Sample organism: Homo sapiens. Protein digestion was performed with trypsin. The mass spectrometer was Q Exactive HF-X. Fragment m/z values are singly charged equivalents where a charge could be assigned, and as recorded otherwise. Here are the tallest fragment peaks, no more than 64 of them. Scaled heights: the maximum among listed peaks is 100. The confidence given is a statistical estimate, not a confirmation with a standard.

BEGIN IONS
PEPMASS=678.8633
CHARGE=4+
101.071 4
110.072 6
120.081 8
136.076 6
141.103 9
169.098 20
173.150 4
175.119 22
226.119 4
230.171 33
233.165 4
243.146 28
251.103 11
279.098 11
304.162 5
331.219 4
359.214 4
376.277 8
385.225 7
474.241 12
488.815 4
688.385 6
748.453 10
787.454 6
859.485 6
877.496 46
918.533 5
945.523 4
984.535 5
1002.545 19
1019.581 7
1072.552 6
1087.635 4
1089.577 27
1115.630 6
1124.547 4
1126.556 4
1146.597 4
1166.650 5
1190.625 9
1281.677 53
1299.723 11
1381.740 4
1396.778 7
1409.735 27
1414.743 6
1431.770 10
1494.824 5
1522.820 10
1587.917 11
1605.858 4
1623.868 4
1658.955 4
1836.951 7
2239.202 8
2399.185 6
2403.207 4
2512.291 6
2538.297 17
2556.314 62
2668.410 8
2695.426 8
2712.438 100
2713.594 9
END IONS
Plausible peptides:
* (tmt)-EDSK(tmt)TFDQLTPDESK(tmt)ER	0.99
Calculated monoisotopic mass: 2711.4222 Da
Bonds covered: 13 of 16
Taxon: Homo sapiens
Order not fixed by the main ion series: S3-K4, P11-D12, S14-K15
Ion assignments: 101.071 [Q immonium], 120.081 [F immonium], 175.119 [y1], 230.171 [tag ion], 304.162 [y2], 359.214 [b1], 474.241 [b2], 748.453 [y4], 859.485 [y5-18], 877.496 [y5], 918.533 [b4], 1002.545 [b5-17], 1019.581 [b5], 1072.552 [y7-17], 1089.577 [y7], 1166.650 [b6], 1190.625 [y8], 1281.677 [b7], 1381.740 [a8], 1409.735 [b8], 1414.743 [y10-17], 1431.770 [y10], 1494.824 [a9], 1522.820 [b9], 1605.858 [b10-18], 1623.868 [b10], 2239.202 [y15], 2712.438 [p]